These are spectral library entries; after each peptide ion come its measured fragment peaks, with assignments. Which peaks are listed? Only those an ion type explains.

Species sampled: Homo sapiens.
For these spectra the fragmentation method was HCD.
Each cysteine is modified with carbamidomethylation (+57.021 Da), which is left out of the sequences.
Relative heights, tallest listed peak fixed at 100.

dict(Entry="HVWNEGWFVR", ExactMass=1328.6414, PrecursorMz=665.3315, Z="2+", data=[(1093.525, 100, "y8"), (209.140, 71, "a2"), (237.135, 47, "b2"), (110.072, 33, "imm(H)"), (1192.594, 23, "y9"), (907.444, 18, "y7"), (175.120, 8, "y1"), (405.204, 5, "b3-18"), (793.402, 5, "y6"), (1076.497, 4, "y8-17"), (656.821, 4, "prec-17(2+)"), (421.257, 2, "y3"), (656.330, 2, "prec-18(2+)"), (423.215, 2, "b3"), (159.092, 2, "imm(W)"), (404.230, 2, "y3-17"), (890.416, 2, "y7-17"), (120.081, 2, "imm(F)"), (274.188, 2, "y2"), (607.343, 1, "y4"), (391.176, 1, "GWF internal"), (537.258, 1, "b4"), (1075.510, 1, "y8-18"), (257.162, 1, "y2-17"), (286.156, 1, "VW internal"), (1056.473, 1, "b8")])
Probability correct: 0.99

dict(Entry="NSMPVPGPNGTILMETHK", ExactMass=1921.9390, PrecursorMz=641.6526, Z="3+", data=[(697.857, 100, "y13(2+)"), (110.071, 57, "imm(H)"), (104.053, 42, "imm(M)"), (202.082, 33, "b2"), (169.133, 27, "PV-28 internal"), (333.121, 24, "b3"), (689.348, 22, "y13-17(2+)"), (315.111, 21, "b3-18"), (688.848, 20, "y13-18(2+)"), (174.087, 20, "a2"), (758.382, 18, "y6"), (620.819, 14, "y11(2+)"), (284.171, 12, "y2"), (197.128, 12, "PV internal"), (316.092, 11, "b3-17"), (385.219, 11, "y3"), (871.460, 11, "y7"), (645.300, 11, "y5"), (1394.690, 10, "y13"), (1029.534, 8, "y9"), (239.114, 8, "TH internal"), (747.385, 7, "y14(2+)"), (212.103, 7, "PN internal"), (649.336, 7, "y12(2+)"), (147.112, 7, "y1"), (184.071, 6, "b2-18"), (366.175, 6, "PGPN internal"), (130.086, 4, "y1-17"), (328.167, 4, "MPV internal"), (129.102, 3, "y1-18"), (1297.644, 3, "y12"), (155.081, 3, "PG internal"), (1143.568, 3, "y10"), (612.316, 3, "y11-18(2+) M+1"), (611.813, 3, "y11-18(2+)"), (127.086, 3, "PG-28 internal")])
Probability correct: 0.99

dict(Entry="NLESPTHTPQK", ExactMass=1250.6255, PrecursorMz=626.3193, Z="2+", data=[(200.139, 100, "a2"), (1024.506, 71, "y9"), (895.462, 68, "y8"), (228.134, 61, "b2"), (808.430, 58, "y7"), (372.224, 37, "y3"), (357.176, 28, "b3"), (1006.501, 19, "y9-18"), (617.805, 17, "prec-17(2+)"), (503.753, 15, "y9-18(2+)"), (473.271, 14, "y4"), (880.416, 13, "b8"), (569.294, 13, "y10(2+)"), (617.311, 12, "prec-18(2+)"), (877.448, 11, "y8-18"), (512.755, 10, "y9(2+)"), (404.718, 9, "y7(2+)"), (340.150, 9, "b3-17"), (448.233, 9, "y8(2+)"), (129.102, 9, "y1-18"), (147.112, 8, "y1"), (211.106, 8, "b2-17"), (437.215, 7, "PTHT internal"), (790.416, 7, "y7-18"), (711.373, 7, "y6"), (1007.487, 4, "y9-17"), (130.086, 4, "y1-17"), (226.118, 4, "PQ internal"), (1105.529, 4, "b10"), (444.205, 4, "b4"), (878.439, 4, "y8-17"), (791.408, 3, "y7-17"), (560.290, 3, "y10-18(2+)"), (330.163, 2, "LES internal"), (862.395, 2, "b8-18"), (354.212, 2, "y3-18"), (339.164, 2, "b3-18"), (426.195, 2, "b4-18"), (553.268, 2, "b10(2+)"), (243.131, 2, "LE internal"), (110.071, 2, "imm(H)")])
Probability correct: 0.99

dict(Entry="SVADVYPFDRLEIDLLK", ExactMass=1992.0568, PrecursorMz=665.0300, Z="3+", data=[(159.113, 100, "a2"), (903.989, 53, "y15(2+)"), (187.108, 39, "b2"), (679.889, 30, "y11(2+)"), (761.421, 25, "y12(2+)"), (810.955, 16, "y13(2+)"), (147.113, 15, "y1"), (868.477, 15, "y14(2+)"), (286.140, 13, "VAD internal"), (373.283, 12, "y3"), (129.103, 11, "y1-18"), (136.076, 11, "imm(Y)"), (1358.773, 11, "y11"), (260.198, 10, "y2"), (258.146, 8, "b3"), (130.087, 7, "y1-17"), (373.173, 7, "b4"), (355.160, 4, "b4-18"), (120.082, 4, "imm(F)"), (999.621, 3, "y8"), (187.072, 3, "AD internal"), (229.119, 3, "ID internal"), (758.384, 3, "PFDRLE internal"), (235.145, 3, "VY-28 internal"), (488.309, 3, "y4"), (201.124, 3, "ID-28 internal"), (360.156, 2, "PFD internal"), (263.140, 2, "VY internal"), (752.908, 1, "y12-17(2+)"), (449.204, 1, "ADVY internal"), (601.395, 1, "y5"), (169.098, 1, "b2-18"), (342.204, 1, "IDL internal"), (242.187, 1, "y2-18"), (1261.722, 1, "y10"), (659.029, 1, "prec-18(3+)"), (671.378, 1, "y11-17(2+)")])
Probability correct: 0.99

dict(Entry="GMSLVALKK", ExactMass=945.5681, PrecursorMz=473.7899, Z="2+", data=[(758.509, 100, "y7"), (129.102, 92, "y1-18"), (558.395, 79, "y5"), (161.073, 68, "a2"), (459.327, 54, "y4"), (173.128, 40, "SL-28 internal"), (189.068, 39, "b2"), (258.089, 35, "b3-18"), (242.185, 33, "LK internal"), (671.478, 32, "y6"), (275.206, 32, "y2"), (276.100, 30, "b3"), (371.227, 23, "SLVA internal"), (147.112, 23, "y1"), (201.122, 22, "SL internal"), (388.290, 20, "y3"), (379.758, 18, "y7(2+)"), (130.086, 16, "y1-17"), (284.195, 15, "LVA internal"), (185.164, 14, "LV-28 internal"), (300.192, 13, "SLV internal"), (257.195, 12, "y2-18"), (371.173, 12, "b4-18"), (213.159, 7, "LV internal"), (171.112, 7, "VA internal"), (282.181, 7, "SLV-18 internal"), (370.754, 6, "y7-18(2+)"), (313.222, 6, "ALK internal"), (740.499, 5, "y7-18"), (412.290, 4, "VALK internal"), (279.701, 4, "y5(2+)"), (219.079, 4, "MS internal"), (361.188, 4, "a4"), (389.185, 4, "b4"), (654.365, 4, "b7-18"), (397.280, 3, "LVAL internal"), (470.244, 2, "b5-18"), (464.784, 2, "prec-18(2+)")])
Probability correct: 0.99